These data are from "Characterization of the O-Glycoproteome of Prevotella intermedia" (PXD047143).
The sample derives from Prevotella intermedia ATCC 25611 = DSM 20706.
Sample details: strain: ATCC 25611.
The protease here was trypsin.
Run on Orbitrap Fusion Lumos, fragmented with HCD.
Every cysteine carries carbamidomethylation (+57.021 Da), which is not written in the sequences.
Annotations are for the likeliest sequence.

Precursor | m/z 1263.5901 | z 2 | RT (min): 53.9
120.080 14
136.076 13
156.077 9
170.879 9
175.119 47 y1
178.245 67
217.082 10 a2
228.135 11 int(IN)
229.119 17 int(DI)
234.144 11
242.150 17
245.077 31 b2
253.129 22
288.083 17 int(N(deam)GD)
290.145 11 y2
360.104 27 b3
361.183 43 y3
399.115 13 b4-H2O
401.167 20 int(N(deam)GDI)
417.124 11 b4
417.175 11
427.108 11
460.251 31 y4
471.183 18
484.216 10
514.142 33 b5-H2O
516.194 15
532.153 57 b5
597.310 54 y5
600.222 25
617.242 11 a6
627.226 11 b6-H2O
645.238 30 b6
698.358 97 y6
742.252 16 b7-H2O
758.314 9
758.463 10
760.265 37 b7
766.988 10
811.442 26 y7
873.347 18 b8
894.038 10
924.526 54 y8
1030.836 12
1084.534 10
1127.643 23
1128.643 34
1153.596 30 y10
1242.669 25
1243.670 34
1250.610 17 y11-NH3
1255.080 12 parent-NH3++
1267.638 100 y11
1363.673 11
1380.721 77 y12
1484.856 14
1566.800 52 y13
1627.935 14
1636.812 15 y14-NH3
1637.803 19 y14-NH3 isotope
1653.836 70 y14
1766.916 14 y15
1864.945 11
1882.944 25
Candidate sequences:
1. DEN(deam)GDIDISWINNDLITHVADR, 0.98
Modifications: deamidation on N3
Monoisotopic mass: 2525.1670 Da
Mass error: -0.5 ppm
Matched intensity: 69%
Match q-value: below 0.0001
Measured neutral mass: 2525.166 Da
Order not shown by the fragments: D1-E2, N13-D14